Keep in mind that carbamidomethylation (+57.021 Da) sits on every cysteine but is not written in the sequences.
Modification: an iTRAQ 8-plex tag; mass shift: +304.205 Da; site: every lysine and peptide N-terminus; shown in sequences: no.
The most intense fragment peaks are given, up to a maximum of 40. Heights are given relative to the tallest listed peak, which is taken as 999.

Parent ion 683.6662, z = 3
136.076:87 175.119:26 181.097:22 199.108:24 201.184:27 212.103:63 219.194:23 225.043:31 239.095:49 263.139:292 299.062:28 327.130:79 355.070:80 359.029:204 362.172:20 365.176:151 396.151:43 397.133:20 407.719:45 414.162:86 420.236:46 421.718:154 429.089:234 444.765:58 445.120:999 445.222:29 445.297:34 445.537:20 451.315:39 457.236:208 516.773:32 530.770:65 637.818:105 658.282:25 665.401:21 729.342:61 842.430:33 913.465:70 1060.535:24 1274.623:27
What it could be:
* DHGDLAFVDVPNDSPF (highly likely, 90%)
Molecular formula: C85[13C]7H133N22[15N]O30
Monoisotopic mass: 2047.9794 Da
Matched intensity: 39%
Backbone bonds with an ion: 7 of 15
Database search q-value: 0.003
Source protein: Arginase-1 (Arg1, P07824)
Location: 49-64
Observed mass: 2047.977 Da
Cleavage: one end was not made by the enzyme
Order not shown by the fragments: H2-D4, V8-D9, V10-S14, P15-F16
Matched peaks: 263.139 y2, 327.130 internal PND, 362.172 internal FVD, 365.176 b4++, 414.162 internal PNDS, 420.236 b1, 421.718 b5++, 457.236 b6++, 530.770 b7++, 637.818 b9++, 658.282 y6-H2O, 729.342 b4, 842.430 b5, 913.465 b6, 1060.535 b7, 1274.623 b9

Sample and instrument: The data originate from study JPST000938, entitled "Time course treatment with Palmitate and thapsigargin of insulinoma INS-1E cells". The sample was obtained from Rattus rattus. The sample: material: INS-1E insulinoma cells; strain: INS-1E. Digest: trypsin. Measured on LTQ Orbitrap Velos (HCD).